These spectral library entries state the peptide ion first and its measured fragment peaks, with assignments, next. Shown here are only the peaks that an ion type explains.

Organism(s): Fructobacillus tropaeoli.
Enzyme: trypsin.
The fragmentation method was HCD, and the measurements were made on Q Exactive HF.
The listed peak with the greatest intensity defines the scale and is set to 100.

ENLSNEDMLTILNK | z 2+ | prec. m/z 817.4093
<peaks>
mass=84.045;height=13 E-H2O immonium
mass=84.081;height=6 K-NH3 immonium
mass=86.097;height=100 L/I immonium
mass=87.056;height=6 N immonium
mass=102.055;height=20 a1
mass=129.102;height=21 y1-H2O
mass=130.086;height=4 y1-NH3
mass=147.113;height=14 y1
mass=173.129;height=4 internal LS-CO
mass=183.113;height=4 internal LS-H2O
mass=200.139;height=6 internal NL-CO
mass=201.123;height=7 internal LS
mass=216.098;height=7 a2
mass=226.082;height=31 b2-H2O
mass=227.066;height=5 b2-NH3
mass=228.134;height=5 internal NL
mass=244.093;height=70 b2
mass=244.127;height=5 y2-NH3
mass=261.156;height=32 y2
mass=339.165;height=14 b3-H2O
mass=357.176;height=8 b3
mass=374.239;height=38 y3
mass=426.198;height=5 b4-H2O
mass=444.210;height=4 b4
mass=487.324;height=12 y4
mass=588.371;height=16 y5
mass=669.282;height=4 b6-H2O
mass=701.455;height=5 y6
</peaks>
Confidence: firm

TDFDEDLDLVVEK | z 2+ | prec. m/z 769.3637
<peaks>
mass=72.081;height=33 V immonium
mass=74.061;height=19 a1
mass=84.045;height=8 E-H2O immonium
mass=84.081;height=7 K-NH3 immonium
mass=86.097;height=48 L/I immonium
mass=120.081;height=100 F immonium
mass=129.102;height=10 y1-H2O
mass=130.086;height=8 y1-NH3
mass=147.113;height=22 y1
mass=189.087;height=26 a2
mass=217.081;height=53 b2
mass=229.117;height=6 internal DL
mass=235.107;height=15 internal DF-CO
mass=245.075;height=7 internal DE
mass=258.144;height=15 y2-H2O
mass=263.102;height=19 internal DF
mass=276.156;height=17 y2
mass=328.186;height=5 internal DLV
mass=344.145;height=5 internal DLD
mass=364.151;height=6 b3
mass=375.224;height=22 y3
mass=378.130;height=4 internal DFD
mass=457.227;height=5 internal DLDL
mass=461.164;height=4 b4-H2O
mass=474.293;height=12 y4
mass=479.175;height=4 b4
mass=587.375;height=5 y5
mass=702.403;height=5 y6
</peaks>
Confidence: firm

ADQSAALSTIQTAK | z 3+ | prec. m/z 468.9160
<peaks>
mass=60.045;height=9 S immonium
mass=74.061;height=9 y1^2
mass=84.045;height=5 Q-NH3 immonium
mass=84.081;height=22 K-NH3 immonium
mass=86.097;height=100 L/I immonium
mass=101.071;height=9 Q immonium
mass=129.102;height=14 y1-H2O
mass=130.086;height=9 y1-NH3
mass=147.113;height=9 y1
mass=159.076;height=12 a2
mass=187.071;height=4 b2
mass=187.144;height=3 internal TI-CO
mass=197.129;height=4 internal TI-H2O
mass=215.139;height=6 internal TI
mass=218.150;height=3 y2
mass=230.114;height=5 internal QT
mass=244.092;height=2 internal DQ
mass=319.198;height=7 y3
mass=384.152;height=3 b4-H2O
mass=429.245;height=3 y4-H2O
mass=430.230;height=4 y4-NH3
mass=447.254;height=6 y4
mass=473.195;height=3 b5
mass=544.237;height=4 b6
mass=560.341;height=5 y5
mass=661.380;height=3 y6
mass=748.418;height=4 y7
</peaks>
Confidence: firm

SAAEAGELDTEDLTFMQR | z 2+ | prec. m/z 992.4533
<peaks>
mass=86.097;height=17 L/I immonium
mass=102.056;height=16 E immonium
mass=131.081;height=32 a2
mass=143.082;height=14 internal AA
mass=159.076;height=100 b2
mass=173.093;height=10 internal AE-CO
mass=175.119;height=39 y1
mass=183.077;height=9 internal AE-H2O
mass=187.072;height=35 internal GE
mass=201.087;height=88 internal AE
mass=212.103;height=25 b3-H2O
mass=230.114;height=93 b3
mass=258.107;height=29 internal EAG
mass=272.124;height=69 internal AAE
mass=303.176;height=33 y2
mass=329.148;height=10 internal AEAG
mass=331.159;height=20 a4
mass=341.145;height=44 b4-H2O
mass=359.156;height=52 b4
mass=387.154;height=9 internal EAGE
mass=402.197;height=11 a5
mass=412.183;height=23 b5-H2O
mass=430.191;height=20 b5
mass=434.217;height=46 y3
mass=469.205;height=20 b6-H2O
mass=487.214;height=17 b6
mass=581.288;height=29 y4
mass=598.245;height=9 b7-H2O
mass=616.257;height=12 b7
mass=682.335;height=24 y5
</peaks>
Confidence: firm